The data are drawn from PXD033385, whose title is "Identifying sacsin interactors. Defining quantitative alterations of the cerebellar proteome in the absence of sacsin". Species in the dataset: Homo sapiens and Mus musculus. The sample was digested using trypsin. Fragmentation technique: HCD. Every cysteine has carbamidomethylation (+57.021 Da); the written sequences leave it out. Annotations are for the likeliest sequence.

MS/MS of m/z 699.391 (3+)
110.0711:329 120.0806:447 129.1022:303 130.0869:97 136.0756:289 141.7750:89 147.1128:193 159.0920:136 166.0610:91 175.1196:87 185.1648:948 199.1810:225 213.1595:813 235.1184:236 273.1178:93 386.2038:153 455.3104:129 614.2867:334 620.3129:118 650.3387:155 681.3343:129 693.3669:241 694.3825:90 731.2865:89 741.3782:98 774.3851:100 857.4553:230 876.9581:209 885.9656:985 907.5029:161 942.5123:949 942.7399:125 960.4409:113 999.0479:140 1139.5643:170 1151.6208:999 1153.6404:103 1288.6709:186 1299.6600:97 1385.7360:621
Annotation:
* 175.1196 = y(1) +R
* 907.5029 = y(8)
* 1151.6208 = y(10) +PF
* 1288.6709 = y(11) +H
* 1385.7360 = y(12) +P
* 693.3669 = y(12)(2+)
* 857.4553 = y(15)(2+) +SQL
* 885.9656 = y(16)(2+) +G
* 942.5123 = y(17)(2+) +I
* 999.0479 = y(18)(2+) +L
* 213.1595 = b(2) +VL
* 876.9581 = y(16)-18(2+)
* 185.1648 = a(2)
* 235.1184 = internal PH
* 273.1178 = internal GSQ
* 386.2038 = internal IGSQ
* 110.0711 = immonium H
* 120.0806 = immonium F
* 136.0756 = immonium Y
Possible peptides:
  VLIGSQLPHPFGLTLYGQR	99%
Chemical formula: C98H154N26O25 | Share of listed intensity explained: 73% | Backbone bonds with an ion: 9 of 18 | Protein: Low-density lipoprotein receptor-related protein 4 (Lrp4, Q8VI56) | Protein positions: 939-957 | Neutral mass: 2095.151 Da